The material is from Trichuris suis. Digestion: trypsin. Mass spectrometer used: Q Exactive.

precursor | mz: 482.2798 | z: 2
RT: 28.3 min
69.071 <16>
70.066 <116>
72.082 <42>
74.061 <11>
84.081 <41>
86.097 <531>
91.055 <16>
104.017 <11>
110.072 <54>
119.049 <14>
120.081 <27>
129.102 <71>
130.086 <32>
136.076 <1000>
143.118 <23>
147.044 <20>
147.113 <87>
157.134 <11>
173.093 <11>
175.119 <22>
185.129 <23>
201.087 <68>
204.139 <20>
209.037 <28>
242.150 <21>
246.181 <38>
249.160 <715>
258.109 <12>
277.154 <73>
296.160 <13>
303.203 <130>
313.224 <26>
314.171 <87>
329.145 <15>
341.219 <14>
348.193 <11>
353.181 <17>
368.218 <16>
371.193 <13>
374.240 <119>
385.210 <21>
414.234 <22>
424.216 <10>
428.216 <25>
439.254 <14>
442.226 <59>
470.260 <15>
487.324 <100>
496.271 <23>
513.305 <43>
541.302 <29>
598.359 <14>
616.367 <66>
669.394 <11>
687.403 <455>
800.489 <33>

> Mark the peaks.
| m/z | ion |
|---|---|
| 147.113 | y_1 |
| 246.181 | y_2 |
| 303.203 | y_3 |
| 374.240 | y_4 |
| 487.324 | y_5 |
| 616.367 | y_6 |
| 687.403 | y_7 |
| 800.489 | y_8 |
| 277.154 | b_2 |
| 348.193 | b_3 |
| 129.102 | y_1-H2O |
| 130.086 | y_1-NH3 |
| 598.359 | y_6-H2O |
| 669.394 | y_7-H2O |
| 249.160 | a_2 |
| 157.134 | internal IA-CO |
| 173.093 | internal AE-CO |
| 185.129 | internal IA |
| 201.087 | internal AE |
| 242.150 | internal LAG |
| 296.160 | internal IAE-H2O |
| 314.171 | internal IAE |
| 341.219 | internal LAGV |
| 371.193 | internal ELAG |
| 385.210 | internal AELA |
| 72.082 | imm(V) |
| 84.081 | imm(K-NH3) |
| 86.097 | imm(L/I) |
| 136.076 | imm(Y) |

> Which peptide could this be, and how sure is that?
1) YIAELAGVK, very high, 99%

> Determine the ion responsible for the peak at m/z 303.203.
That's y_3 at m/z 303.203, in other words the last 3 residues (GVK), charge 1+.

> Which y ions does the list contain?
y1, y2, y3, y4, y5, y6, y7 and y8.

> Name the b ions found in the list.
b2 and b3.

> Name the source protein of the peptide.
Enolase (M513_09564, A0A085LX43), residues 199 to 207 (not unique: other genes encoding it, 1).